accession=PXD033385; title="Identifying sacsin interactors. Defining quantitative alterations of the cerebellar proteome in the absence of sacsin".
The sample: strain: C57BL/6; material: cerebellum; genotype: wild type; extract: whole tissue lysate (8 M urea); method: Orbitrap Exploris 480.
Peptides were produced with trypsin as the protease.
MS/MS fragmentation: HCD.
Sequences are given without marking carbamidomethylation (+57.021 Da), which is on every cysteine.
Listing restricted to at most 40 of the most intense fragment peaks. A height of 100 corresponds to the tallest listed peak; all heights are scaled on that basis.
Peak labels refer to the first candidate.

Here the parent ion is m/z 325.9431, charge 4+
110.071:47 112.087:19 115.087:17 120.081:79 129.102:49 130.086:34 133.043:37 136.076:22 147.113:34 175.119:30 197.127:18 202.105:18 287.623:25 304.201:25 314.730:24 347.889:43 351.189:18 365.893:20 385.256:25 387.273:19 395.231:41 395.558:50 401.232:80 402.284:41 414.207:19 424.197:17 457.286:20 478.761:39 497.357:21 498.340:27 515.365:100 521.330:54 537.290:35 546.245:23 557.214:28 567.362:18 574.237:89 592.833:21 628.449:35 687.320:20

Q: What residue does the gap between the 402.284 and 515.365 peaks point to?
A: Gap of 113.081 observed, consistent with residue mass 113.084 for leucine or isoleucine (L/I).

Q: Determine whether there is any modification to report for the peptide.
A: Modifications to report: none.

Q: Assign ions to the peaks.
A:
* 147.113 = y1 +K
* 402.284 = y3 +RV
* 515.365 = y4 +I
* 628.449 = y5 +I
* 314.730 = y5^2
* 521.330 = y9^2
* 347.889 = y9^3
* 401.232 = y10^3 +C
* 129.102 = y1-H2O
* 130.086 = y1-NH3
* 385.256 = y3-NH3
* 497.357 = y4-H2O
* 498.340 = y4-NH3
* 592.833 = y10-NH3^2
* 414.207 = internal ARGE
* 112.087 = immonium R-NH3
* 133.043 = immonium C(cam)

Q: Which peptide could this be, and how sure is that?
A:
1. VCARGEIIRVK - very high, 99%

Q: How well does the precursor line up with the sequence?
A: By calculation the m/z is 325.9434, which means an error of -0.9 ppm.

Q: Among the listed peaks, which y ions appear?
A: y1, y3, y4, y5, y9 and y10.

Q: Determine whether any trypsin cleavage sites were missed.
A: No cut occurred after R4 and R9, so the count is 2.

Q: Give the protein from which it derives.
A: Inorganic pyrophosphatase (Ppa1, Q9D819, Mus musculus), residues 129 to 139.